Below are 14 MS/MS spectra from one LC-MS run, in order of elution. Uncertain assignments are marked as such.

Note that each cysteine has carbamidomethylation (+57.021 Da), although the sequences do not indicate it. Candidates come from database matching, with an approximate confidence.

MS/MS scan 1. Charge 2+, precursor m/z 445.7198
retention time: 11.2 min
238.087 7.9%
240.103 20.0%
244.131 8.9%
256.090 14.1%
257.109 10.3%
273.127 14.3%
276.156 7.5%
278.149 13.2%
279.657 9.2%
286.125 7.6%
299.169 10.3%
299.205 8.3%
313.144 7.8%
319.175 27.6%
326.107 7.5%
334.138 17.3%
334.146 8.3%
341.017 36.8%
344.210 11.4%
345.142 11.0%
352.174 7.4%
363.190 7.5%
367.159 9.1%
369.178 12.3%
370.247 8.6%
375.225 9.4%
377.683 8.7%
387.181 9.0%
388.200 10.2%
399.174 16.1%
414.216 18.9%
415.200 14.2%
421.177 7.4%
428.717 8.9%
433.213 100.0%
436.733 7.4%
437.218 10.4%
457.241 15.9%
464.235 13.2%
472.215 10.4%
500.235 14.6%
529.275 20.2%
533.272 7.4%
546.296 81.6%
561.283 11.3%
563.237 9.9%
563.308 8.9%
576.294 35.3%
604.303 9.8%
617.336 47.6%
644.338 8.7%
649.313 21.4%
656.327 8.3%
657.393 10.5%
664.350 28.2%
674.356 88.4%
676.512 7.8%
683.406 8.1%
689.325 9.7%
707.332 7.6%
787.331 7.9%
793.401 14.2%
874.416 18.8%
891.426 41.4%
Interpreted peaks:
y3 +SGR 319.175
y4 +N 433.213
y5 +L 546.296
y6 +A 617.336
y7 +G 674.356
y8^2+ +T 388.200
b4 345.142
y4-18 415.200
y5-17 529.275
b3-18 256.090
int. ALN 299.169
Match: DTGALNSGR
Reliability: 99%

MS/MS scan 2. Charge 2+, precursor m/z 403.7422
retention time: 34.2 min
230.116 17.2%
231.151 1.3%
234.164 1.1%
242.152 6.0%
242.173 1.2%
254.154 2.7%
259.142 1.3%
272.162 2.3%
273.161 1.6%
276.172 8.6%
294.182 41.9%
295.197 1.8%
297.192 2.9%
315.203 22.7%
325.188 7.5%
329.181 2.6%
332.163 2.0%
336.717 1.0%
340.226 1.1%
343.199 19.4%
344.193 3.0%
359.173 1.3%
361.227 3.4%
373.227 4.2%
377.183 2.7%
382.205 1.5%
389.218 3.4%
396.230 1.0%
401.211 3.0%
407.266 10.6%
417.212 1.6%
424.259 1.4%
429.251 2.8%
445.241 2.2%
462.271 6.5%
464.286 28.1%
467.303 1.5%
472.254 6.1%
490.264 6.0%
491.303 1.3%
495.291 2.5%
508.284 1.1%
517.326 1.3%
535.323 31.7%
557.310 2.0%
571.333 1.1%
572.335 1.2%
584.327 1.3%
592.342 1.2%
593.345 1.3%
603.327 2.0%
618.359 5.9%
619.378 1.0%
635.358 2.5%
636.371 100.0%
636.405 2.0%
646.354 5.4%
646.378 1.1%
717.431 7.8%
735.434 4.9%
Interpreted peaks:
y2 +FK 294.182
y3 +L 407.266
y4 +G 464.286
y5 +A 535.323
y6 +T 636.371
y7 +V 735.434
b3 +AVT 272.162
b4 +A 343.199
y2-18 276.172
y6-18 618.359
y7-18 717.431
b3-18 254.154
b4-18 325.188
b5-18 382.205
b6-18 495.291
a4 315.203
int. TAG 230.116
int. AGL 242.152
int. VTAG 329.181
int. AGLF 389.218
Match: AVTAGLFK
Reliability: 99%

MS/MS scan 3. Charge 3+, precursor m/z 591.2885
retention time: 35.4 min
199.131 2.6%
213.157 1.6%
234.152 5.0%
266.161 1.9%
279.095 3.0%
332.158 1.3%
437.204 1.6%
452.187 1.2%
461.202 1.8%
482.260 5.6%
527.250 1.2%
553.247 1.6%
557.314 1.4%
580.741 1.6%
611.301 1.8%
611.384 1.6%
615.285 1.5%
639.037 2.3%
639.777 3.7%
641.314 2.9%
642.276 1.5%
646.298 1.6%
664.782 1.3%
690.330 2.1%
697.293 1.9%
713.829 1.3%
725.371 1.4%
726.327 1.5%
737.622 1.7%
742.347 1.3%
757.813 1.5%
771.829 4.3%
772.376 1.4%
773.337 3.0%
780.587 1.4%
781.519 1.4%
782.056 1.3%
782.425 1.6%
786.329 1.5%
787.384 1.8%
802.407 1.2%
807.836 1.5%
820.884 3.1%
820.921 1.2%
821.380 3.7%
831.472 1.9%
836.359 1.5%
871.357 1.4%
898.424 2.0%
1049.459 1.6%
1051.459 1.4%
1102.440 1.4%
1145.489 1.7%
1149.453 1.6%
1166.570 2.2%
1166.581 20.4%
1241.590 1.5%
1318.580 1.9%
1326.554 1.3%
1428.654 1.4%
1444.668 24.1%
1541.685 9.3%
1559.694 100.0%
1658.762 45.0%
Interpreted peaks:
y4 482.260
y5 +E 611.301
y10 1166.581
y12 +YD 1444.668
y13 +D 1559.694
y14 +V 1658.762
b2 +IV 213.157
y12-18^2+ 713.829
y13-18 1541.685
y13-17^2+ 771.829
y14-18^2+ 820.884
y14-17^2+ 821.380
int. DY 279.095
Match: IVDYDGNRDLETFSK
Reliability: 99%

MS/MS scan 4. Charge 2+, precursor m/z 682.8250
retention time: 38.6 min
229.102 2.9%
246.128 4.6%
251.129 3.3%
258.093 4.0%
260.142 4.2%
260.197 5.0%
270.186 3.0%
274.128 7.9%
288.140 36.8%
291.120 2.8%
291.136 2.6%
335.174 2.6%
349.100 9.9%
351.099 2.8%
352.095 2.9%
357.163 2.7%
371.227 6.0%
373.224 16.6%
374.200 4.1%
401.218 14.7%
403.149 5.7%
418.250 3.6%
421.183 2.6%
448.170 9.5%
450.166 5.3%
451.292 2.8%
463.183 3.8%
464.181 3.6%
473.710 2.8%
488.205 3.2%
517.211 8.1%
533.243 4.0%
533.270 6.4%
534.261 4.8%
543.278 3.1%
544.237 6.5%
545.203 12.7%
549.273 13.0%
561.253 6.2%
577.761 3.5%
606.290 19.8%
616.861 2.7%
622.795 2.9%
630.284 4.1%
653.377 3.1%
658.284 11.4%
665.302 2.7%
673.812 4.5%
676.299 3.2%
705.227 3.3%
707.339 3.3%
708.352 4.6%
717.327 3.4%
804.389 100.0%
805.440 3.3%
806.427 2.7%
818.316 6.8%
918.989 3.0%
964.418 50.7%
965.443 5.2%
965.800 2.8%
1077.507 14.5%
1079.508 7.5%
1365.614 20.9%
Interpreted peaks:
y2 +LK 260.197
y4 +CE 549.273
y5 +G 606.290
y6 +T 707.339
y7 +P 804.389
y8 +C 964.418
y9 +L 1077.507
b3 +MGV 288.140
b4 +L 401.218
b5 +C 561.253
y3-18 371.227
y8-18^2+ 473.710
a3 260.142
a4 373.224
prec-18^2+ 673.812
int. CP 258.093
int. PTGCE 545.203
int. PTGCEL 658.284
Match: MGVLCPTGCELK
Reliability: 99%

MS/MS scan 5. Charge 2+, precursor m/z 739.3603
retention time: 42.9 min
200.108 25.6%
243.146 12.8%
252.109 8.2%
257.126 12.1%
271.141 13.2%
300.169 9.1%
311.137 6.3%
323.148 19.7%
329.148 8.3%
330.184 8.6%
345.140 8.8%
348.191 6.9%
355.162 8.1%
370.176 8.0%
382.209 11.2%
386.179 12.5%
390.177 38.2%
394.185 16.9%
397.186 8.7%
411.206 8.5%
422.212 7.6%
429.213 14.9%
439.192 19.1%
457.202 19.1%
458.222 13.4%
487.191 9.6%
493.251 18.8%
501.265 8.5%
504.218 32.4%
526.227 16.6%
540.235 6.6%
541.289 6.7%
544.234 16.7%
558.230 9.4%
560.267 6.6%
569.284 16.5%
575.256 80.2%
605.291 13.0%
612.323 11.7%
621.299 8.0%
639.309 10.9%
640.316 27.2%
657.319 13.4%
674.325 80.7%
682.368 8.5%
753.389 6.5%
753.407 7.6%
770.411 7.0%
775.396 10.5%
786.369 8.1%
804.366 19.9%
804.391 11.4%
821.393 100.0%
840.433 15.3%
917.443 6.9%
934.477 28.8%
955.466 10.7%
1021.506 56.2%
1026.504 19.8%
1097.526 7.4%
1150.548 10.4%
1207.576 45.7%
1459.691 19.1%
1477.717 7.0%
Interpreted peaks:
y3 +HAY 390.177
y4 +N 504.218
y5 +A 575.256
y6 +V 674.325
y7 +F 821.393
y7^2+ 411.206
y8 +L 934.477
y9 +S 1021.506
y10 +E 1150.548
y11 +G 1207.576
b4 271.141
b6 +GE 457.202
b7 +S 544.234
b8 +L 657.319
b9 +F 804.391
y4-17 487.191
y5-17 558.230
y7-17 804.366
y8-17 917.443
b6-18 439.192
b7-18 526.227
b8-18 639.309
b9-18 786.369
b14-17^2+ 640.316
a4 243.146
int. NH 252.109
int. ANH 323.148
int. SLF-18 330.184
int. AGES 345.140
int. SLF 348.191
int. ANHA 394.185
int. VANH 422.212
Match: GAAAGESLFVANHAY
Reliability: 99%

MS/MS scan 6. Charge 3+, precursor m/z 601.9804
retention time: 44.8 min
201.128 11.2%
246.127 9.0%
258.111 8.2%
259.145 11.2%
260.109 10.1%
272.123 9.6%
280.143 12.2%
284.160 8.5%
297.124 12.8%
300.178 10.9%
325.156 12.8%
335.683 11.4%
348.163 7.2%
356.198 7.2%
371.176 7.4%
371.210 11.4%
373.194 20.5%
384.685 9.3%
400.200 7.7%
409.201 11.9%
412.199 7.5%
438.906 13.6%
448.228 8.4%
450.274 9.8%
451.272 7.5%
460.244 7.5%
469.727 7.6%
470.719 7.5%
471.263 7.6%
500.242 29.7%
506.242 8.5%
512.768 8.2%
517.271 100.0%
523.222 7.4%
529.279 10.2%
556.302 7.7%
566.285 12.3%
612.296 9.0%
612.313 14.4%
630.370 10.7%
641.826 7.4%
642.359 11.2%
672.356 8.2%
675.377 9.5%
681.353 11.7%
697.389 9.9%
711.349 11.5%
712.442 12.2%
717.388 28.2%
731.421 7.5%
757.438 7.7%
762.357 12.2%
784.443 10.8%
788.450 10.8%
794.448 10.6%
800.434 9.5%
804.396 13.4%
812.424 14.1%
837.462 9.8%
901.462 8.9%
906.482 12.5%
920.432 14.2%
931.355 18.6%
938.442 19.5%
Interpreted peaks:
y5 517.271
y5^2+ 259.145
y6 +I 630.370
y7 +S 717.388
b8 812.424
y5-17 500.242
y8-18 800.434
int. SPV 284.160
int. PVCLAA 612.313
Match: ISPVCLAASSTSIPSGTR
Reliability: 60%

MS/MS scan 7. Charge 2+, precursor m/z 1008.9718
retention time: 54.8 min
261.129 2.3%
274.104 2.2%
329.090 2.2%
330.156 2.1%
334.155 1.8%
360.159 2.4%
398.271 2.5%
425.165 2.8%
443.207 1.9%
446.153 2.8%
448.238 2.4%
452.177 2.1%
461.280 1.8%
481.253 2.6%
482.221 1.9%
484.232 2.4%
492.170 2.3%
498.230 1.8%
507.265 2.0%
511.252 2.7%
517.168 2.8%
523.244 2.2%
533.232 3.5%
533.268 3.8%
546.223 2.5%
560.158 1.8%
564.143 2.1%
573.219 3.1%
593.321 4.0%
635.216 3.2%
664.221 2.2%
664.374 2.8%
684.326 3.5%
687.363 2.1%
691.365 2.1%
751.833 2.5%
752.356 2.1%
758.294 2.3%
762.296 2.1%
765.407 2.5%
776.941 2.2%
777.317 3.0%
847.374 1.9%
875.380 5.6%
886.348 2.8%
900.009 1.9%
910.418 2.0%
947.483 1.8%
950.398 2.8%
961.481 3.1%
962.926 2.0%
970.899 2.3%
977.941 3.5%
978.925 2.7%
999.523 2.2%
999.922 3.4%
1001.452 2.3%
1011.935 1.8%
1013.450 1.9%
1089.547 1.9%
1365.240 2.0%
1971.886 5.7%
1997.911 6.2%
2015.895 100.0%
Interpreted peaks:
y5 593.321
y6 +A 664.374
y7 +T 765.407
b5 564.143
b8 +VLV 875.380
y9-18 961.481
y9-18^2+ 481.253
b7-18 758.294
a8 847.374
Match: GADCCVLVYDVTAPTTFK
Reliability: 90%

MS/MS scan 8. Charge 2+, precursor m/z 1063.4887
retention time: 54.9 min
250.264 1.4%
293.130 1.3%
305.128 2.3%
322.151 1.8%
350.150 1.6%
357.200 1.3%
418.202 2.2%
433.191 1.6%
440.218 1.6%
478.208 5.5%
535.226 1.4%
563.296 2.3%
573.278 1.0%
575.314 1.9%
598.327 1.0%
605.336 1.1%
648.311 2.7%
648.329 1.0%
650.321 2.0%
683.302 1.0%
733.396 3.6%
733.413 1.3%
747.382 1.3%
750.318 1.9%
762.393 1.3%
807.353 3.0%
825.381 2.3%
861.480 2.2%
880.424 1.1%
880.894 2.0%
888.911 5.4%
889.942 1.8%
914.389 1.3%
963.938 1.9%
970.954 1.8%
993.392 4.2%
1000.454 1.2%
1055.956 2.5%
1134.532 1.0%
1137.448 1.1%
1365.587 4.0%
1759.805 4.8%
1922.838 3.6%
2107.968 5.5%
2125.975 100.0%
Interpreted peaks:
y6 750.318
y7 +G 807.353
y9 +GE 993.392
y12 +VSW 1365.587
y12^2+ 683.302
y16^2+ 888.911
b2 +WY 350.150
b3 +Q 478.208
b5 +IG 648.311
b16 1922.838
y16-17 1759.805
y16-17^2+ 880.424
b4-18 573.278
a2 322.151
prec 2125.975
Match: WYQIGIVSWGEGCDRDGK
Reliability: 90%

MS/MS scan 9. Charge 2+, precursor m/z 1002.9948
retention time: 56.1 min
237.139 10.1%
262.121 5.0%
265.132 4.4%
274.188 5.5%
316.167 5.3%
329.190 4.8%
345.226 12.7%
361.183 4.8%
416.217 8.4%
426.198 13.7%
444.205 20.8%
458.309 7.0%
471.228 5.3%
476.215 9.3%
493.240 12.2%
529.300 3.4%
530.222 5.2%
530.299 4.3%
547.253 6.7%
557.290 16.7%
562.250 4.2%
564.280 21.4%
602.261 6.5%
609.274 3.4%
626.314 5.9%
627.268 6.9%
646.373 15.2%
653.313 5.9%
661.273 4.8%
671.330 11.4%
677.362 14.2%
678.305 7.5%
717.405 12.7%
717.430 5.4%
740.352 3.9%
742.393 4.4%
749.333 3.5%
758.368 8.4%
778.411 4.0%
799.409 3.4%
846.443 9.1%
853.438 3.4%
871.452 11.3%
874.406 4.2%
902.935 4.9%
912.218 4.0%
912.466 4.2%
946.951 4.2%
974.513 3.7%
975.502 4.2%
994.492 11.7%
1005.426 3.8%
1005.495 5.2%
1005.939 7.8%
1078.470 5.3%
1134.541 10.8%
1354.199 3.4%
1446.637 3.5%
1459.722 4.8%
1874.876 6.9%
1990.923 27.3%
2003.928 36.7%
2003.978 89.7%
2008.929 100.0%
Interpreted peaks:
y2 +VR 274.188
y3 +A 345.226
y4 +L 458.309
y6 +GM 646.373
y7 +A 717.405
y8 +E 846.443
y9 +Q 974.513
y10 +C 1134.541
y17^2+ 902.935
b5 444.205
b6 +I 557.290
b7 +N 671.330
b8 +S 758.368
b9 +I 871.452
y18-17 1874.876
b5-18 426.198
b7-18 653.313
b8-18 740.352
b9-18 853.438
a5 416.217
a6 529.300
prec-17^2+ 994.492
int. MLA 316.167
Match: ISGADINSICQEAGMLAVR
Reliability: 99%

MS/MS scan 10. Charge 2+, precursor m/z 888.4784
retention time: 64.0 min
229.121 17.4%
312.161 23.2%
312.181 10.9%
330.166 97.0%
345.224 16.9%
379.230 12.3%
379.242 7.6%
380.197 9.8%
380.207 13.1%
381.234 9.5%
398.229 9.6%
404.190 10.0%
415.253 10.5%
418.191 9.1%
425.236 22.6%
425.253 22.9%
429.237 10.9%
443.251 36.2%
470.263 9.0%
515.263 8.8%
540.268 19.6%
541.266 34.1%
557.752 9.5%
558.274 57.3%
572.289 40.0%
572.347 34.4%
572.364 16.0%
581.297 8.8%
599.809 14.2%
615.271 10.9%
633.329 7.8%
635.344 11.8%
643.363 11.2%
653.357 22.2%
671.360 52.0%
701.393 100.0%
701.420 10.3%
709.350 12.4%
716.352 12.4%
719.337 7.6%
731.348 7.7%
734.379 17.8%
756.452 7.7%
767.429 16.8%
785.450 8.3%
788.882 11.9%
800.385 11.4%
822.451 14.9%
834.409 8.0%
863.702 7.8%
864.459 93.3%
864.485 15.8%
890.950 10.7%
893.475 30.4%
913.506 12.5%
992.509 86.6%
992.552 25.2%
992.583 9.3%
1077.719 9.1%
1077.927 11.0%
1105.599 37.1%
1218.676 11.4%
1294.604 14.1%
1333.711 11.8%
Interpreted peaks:
y3 +AVR 345.224
y5 +NI 572.347
y6 +E 701.393
y7 +Y 864.459
y8 +Q 992.509
y9 +L 1105.599
y10 +L 1218.676
y11 +D 1333.711
b2 +EV 229.121
b3 +T 330.166
b4 +L 443.251
b5 +D 558.274
b6 +L 671.360
b3-18 312.161
b4-18 425.236
b5-18 540.268
b6-18 653.357
a4 415.253
a6 643.363
int. VTLD 429.237
int. DLLQ 470.263
Match: EVTLDLLQYENIAVR
Reliability: 99%

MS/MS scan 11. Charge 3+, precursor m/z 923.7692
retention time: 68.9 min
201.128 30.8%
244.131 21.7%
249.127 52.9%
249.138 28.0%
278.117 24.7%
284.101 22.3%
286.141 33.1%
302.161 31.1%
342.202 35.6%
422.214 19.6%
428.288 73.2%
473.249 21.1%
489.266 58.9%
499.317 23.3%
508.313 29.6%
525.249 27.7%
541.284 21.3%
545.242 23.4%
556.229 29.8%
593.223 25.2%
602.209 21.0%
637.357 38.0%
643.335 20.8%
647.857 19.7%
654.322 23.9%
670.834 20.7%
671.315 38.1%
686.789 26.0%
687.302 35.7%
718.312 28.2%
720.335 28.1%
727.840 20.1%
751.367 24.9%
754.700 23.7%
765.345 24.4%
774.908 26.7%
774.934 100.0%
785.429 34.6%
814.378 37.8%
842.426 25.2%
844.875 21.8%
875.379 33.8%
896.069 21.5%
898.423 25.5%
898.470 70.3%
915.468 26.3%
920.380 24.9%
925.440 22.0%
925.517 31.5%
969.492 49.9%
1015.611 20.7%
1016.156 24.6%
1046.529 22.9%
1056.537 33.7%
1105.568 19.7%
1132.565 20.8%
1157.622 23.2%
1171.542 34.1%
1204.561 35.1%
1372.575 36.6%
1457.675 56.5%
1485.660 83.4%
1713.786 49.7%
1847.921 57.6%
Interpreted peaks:
y4 508.313
y5 +E 637.357
y7 +NF 898.470
y8 +A 969.492
y9 +S 1056.537
y10 +D 1171.542
y21^2+ 1204.561
b2 +FT 249.127
b7 875.379
b12 1372.575
b12^2+ 686.789
b13 +I 1485.660
b15 +LD 1713.786
a13 1457.675
int. DGI 286.141
int. ILD 342.202
Match: FTLDCTHPVEDGILDSANFETFLK
Reliability: 90%

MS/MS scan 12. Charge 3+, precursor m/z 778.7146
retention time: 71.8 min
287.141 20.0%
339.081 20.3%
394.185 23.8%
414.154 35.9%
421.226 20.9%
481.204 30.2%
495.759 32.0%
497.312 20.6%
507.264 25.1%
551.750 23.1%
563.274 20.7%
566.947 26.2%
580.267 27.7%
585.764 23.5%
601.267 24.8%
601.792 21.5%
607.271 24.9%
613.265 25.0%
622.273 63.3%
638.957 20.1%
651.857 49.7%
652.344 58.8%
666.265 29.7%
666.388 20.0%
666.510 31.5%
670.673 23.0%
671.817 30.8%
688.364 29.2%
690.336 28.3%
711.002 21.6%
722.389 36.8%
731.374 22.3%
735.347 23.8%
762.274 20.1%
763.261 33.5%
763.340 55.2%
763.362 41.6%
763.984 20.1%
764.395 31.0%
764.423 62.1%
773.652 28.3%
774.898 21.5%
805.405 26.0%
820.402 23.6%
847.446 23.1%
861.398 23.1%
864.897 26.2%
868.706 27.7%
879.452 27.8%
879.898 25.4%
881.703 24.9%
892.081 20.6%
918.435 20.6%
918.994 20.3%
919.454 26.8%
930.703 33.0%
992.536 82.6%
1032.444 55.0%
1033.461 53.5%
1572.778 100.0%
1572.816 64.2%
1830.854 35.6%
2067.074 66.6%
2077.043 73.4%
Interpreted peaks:
y6 764.423
y7 +D 879.452
y8 +L 992.536
y12^2+ 651.857
y20 2077.043
b5 607.271
b7 +GV 763.362
b10 +PGD 1032.444
b13^2+ +PGG 622.273
b14^2+ +V 671.817
b13-18^2+ 613.265
int. PGDPGG 481.204
Match: AWPDHGVPGDPGGVLDFLEEVK
Reliability: 90%

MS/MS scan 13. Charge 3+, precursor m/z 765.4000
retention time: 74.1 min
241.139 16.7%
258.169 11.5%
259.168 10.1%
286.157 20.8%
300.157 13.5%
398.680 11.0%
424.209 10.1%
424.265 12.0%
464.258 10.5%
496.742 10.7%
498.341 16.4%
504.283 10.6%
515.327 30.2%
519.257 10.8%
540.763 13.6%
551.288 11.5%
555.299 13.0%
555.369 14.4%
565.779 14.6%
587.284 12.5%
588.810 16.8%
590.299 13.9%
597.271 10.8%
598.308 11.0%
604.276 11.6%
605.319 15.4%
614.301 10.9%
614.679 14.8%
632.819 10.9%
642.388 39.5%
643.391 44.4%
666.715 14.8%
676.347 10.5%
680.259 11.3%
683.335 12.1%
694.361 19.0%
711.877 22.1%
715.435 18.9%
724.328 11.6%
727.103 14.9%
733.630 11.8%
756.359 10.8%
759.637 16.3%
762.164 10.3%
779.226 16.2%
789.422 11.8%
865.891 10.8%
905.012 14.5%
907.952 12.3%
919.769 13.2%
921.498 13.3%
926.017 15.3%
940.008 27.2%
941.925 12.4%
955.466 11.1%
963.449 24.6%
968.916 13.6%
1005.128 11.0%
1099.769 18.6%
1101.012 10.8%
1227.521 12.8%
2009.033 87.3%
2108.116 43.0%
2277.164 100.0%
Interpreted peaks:
y9^2+ 551.288
y12^2+ +HLA 711.877
y17 2009.033
y18 +V 2108.116
b2 +WV 286.157
b8-17^2+ 496.742
Match: WVMLENVHLAPGWLMQLEK
Reliability: 60%

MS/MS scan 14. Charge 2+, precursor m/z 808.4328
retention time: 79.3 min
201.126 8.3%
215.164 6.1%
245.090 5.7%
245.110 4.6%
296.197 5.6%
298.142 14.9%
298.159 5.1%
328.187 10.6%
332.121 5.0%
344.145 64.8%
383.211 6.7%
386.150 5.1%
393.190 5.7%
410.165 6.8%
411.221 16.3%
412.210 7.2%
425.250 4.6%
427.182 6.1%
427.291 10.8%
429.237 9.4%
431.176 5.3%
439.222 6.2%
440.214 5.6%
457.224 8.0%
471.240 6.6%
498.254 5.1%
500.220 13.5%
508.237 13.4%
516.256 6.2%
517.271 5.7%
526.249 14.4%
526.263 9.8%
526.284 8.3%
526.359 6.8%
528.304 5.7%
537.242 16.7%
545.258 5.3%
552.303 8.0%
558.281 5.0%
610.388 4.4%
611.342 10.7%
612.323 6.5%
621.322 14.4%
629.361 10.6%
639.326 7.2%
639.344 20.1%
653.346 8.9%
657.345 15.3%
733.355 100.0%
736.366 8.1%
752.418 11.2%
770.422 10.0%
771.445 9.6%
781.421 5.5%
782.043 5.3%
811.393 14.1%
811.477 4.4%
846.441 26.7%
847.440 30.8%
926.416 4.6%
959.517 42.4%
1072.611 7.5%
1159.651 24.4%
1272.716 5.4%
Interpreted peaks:
y5 537.242
y7 +PV 733.355
y8 +L 846.441
y9 +L 959.517
y10 +L 1072.611
y11 +S 1159.651
y12 +L 1272.716
b3 +EDV 344.145
b4 +L 457.224
b6 +SL 657.345
b7 +L 770.422
y10-17^2+ 528.304
b4-18 439.222
b5-18 526.249
b6-18 639.326
b7-18 752.418
a4 429.237
int. DVL 328.187
int. LSLL 427.291
int. PVMGD 500.220
Match: EDVLSLLLPVMGDSK
Reliability: 99%

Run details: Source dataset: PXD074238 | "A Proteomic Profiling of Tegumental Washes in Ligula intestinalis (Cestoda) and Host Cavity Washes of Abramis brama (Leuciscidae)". The study characterises the host–parasite interface between Ligula intestinalis plerocercoids and their fish host, the common bream. Proteomes of tegumental washes from the parasite surface and of body cavity washes from infected and uninfected bream were compared, with each sample run in duplicate. Washes in PBS with protease inhibitors; SDS lysis, TCEP reduction, chloroacetamide alkylation, S-Trap trypsin digestion; nano-LC on Aurora C18 column, 70-min gradient; timsTOF Pro positive-mode DDA-PASEF. Experimental condition: extract: PBS wash with protease inhibitors. Proteolysis: trypsin. MS/MS acquired on timsTOF Pro.